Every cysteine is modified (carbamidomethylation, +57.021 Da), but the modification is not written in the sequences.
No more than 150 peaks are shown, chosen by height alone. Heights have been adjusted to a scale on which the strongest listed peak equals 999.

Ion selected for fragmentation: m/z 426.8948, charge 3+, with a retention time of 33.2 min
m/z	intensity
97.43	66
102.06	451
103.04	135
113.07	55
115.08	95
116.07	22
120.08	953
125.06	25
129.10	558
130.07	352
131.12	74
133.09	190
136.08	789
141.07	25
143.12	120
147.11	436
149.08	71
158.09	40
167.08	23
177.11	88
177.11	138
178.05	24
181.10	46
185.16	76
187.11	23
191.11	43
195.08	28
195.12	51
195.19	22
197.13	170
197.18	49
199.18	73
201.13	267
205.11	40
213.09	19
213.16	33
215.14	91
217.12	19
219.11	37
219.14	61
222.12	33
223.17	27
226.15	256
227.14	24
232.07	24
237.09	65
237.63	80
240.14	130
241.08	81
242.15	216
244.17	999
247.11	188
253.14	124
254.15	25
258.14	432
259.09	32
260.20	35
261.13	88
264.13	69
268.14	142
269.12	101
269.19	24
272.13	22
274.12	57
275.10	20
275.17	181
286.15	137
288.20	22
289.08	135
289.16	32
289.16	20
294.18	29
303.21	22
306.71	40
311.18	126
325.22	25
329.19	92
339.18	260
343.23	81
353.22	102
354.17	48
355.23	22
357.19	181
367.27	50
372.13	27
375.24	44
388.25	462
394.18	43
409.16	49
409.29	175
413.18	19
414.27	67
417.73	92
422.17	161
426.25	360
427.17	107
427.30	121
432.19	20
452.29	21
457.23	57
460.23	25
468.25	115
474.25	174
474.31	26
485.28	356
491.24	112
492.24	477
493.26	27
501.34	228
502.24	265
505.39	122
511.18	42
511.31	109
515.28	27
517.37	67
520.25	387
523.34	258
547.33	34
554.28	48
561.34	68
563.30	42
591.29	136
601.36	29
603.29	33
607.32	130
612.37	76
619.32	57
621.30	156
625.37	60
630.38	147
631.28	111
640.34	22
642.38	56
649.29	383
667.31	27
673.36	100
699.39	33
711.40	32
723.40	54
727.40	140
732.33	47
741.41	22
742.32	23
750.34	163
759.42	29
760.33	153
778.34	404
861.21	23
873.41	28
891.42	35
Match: ERAYEELLQK (99%)
Error: +0.8 ppm; Bond coverage: 8 of 9; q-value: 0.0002; Neutral mass: 1277.663 Da
Fragment ions: 102.06 -> a1; 129.10 -> y1-H2O; 136.08 -> immonium Y; 147.11 -> y1; 258.14 -> y2-NH3; 268.14 -> b2-H2O; 269.12 -> b2-NH3; 275.17 -> y2; 286.15 -> b2; 329.19 -> a3; 339.18 -> b3-H2O; 355.23 -> int LLQ; 357.19 -> b3; 388.25 -> y3; 501.34 -> y4; 502.24 -> b4-H2O; 520.25 -> b4; 612.37 -> y5-H2O; 621.30 -> a5; 630.38 -> y5; 631.28 -> b5-H2O; 649.29 -> b5; 741.41 -> y6-H2O; 750.34 -> a6; 759.42 -> y6; 760.33 -> b6-H2O; 778.34 -> b6; 873.41 -> b7-H2O; 891.42 -> b7

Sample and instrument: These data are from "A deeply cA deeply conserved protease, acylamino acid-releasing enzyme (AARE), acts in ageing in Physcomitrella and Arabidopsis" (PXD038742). Recorded for this sample: organism: Physcomitrella patens. enzyme=trypsin. The instrument in this experiment was Q Exactive.